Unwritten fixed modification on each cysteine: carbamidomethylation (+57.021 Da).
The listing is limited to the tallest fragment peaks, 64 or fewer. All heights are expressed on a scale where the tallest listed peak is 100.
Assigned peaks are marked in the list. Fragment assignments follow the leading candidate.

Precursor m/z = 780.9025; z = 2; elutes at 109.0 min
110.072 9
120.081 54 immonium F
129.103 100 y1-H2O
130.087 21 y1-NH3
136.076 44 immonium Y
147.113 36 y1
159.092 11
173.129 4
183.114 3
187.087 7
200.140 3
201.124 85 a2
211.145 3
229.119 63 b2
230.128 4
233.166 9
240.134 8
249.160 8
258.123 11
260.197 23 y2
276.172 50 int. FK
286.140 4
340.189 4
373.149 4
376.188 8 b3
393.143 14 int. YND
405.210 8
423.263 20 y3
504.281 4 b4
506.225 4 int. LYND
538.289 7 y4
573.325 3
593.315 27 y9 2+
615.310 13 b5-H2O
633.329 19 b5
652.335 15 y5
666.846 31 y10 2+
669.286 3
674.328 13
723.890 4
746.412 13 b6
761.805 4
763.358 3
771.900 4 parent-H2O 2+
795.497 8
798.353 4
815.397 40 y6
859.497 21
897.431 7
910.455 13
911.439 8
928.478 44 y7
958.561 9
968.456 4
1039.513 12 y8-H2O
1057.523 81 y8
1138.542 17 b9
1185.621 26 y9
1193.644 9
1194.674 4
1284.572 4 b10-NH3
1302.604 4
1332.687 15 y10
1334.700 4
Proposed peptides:
  DIFKELYNDYLK	0.99
Modifications: none
Error: +2.1 ppm
Matched intensity: 80%
Protein: Unhealthy ribosome biogenesis protein 2 homolog (URB2, Q14146)
Position in protein: 1499-1510
Taxon: Homo sapiens

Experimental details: Organism(s): Homo sapiens. Sample details: treatment: SP1 motif DNA; method: label-free; digestion: trypsin and LysC. Digestion of the proteins employed trypsin. The spectra were recorded with HCD fragmentation.